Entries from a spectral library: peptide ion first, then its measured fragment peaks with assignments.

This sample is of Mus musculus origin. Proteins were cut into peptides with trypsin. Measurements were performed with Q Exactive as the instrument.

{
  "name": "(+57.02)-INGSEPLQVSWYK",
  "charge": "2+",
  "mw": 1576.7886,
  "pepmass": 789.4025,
  "mz_array": [130.086,136.076,143.118,143.123,159.092,172.071,183.149,198.124,211.144,240.134,242.149,274.119,285.155,288.203,310.176,320.161,339.166,339.203,342.177,349.150,384.188,394.173,412.182,429.210,438.270,496.255,516.317,540.242,583.286,682.359,693.375,728.130,810.412,923.504,1020.550,1149.598,1236.621,1265.886,1293.651,1390.663,1407.702],
  "intensity_array": [2.3,2.4,100.0,5.1,5.4,2.6,4.3,31.5,4.5,10.2,3.2,3.9,19.4,20.8,16.3,3.6,4.8,22.8,16.6,6.8,6.4,16.1,3.5,5.1,5.1,6.5,3.9,5.8,37.1,20.9,4.1,4.1,7.1,4.6,62.5,10.8,10.9,4.8,33.8,6.8,24.4],
  "assignment": ["y1-NH3","imm. Y","a1","","imm. W","int NG","int PL-CO","","int PL","","int LQ","int SW","b2","","y2","","","int PLQ","b3","","","","b4-NH3","b4","int PLQV","y3","","b5-H2O","y4","y5","","","y6","y7","y8","y9","y10","","y11","y12-NH3","y12"]
}
Confidence: 85%